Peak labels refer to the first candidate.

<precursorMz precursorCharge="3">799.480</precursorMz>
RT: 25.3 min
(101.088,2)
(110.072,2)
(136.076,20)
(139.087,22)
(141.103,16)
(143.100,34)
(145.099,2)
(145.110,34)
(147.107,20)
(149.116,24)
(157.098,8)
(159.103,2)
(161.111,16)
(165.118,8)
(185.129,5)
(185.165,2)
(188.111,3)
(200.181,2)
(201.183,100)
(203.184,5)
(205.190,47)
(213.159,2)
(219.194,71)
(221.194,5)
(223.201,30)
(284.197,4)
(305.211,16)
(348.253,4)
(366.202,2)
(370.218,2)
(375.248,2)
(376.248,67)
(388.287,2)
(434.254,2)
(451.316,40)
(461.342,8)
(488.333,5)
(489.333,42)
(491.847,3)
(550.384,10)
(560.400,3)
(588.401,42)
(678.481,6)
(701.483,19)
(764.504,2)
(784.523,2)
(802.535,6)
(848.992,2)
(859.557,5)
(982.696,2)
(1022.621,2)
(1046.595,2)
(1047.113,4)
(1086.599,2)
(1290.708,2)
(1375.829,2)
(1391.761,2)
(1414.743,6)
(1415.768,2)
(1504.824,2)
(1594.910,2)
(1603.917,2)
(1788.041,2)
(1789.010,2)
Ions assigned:
- 451.316: y_1+
- 550.384: y_2+
- 982.696: y_3+
- 491.847: y_3++
- 1594.910: y_9+
- 376.248: b_1+
- 489.333: b_2+
- 588.401: b_3+
- 701.483: b_4+
- 802.535: b_5+
- 859.557: b_6+
- 1022.621: b_7+
- 1414.743: b_11+
- 784.523: b_5-H2O+
- 348.253: a_1+
- 461.342: a_2+
- 560.400: a_3+
- 136.076: Imm-Y
- 305.211: cleaved tag
Ranking:
1) (itraq8)-ALVLTGYGGYDK(itraq8)VK(itraq8) 0.99
Molecular formula: C90[13C]21H182N25[15N]3O29 | Share of listed intensity explained: 37% | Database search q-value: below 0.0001 | Measured neutral mass: 2395.418 Da

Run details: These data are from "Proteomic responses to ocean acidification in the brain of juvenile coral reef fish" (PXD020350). Species sampled: Acanthochromis polyacanthus. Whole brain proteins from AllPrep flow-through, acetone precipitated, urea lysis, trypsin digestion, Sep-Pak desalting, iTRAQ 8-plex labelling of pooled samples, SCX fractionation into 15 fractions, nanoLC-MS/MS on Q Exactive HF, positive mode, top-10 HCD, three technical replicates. Conditions of this sample: material: whole brain; time: juvenile, 5 weeks old; extract: protein, tryptic peptides, SCX fractionated; mixed channels: control and elevated CO2 (short-term, long-term, inter-generational) for sensitive and tolerant parental phenotypes. Cleaved with trypsin. The spectra were recorded on Q Exactive HF.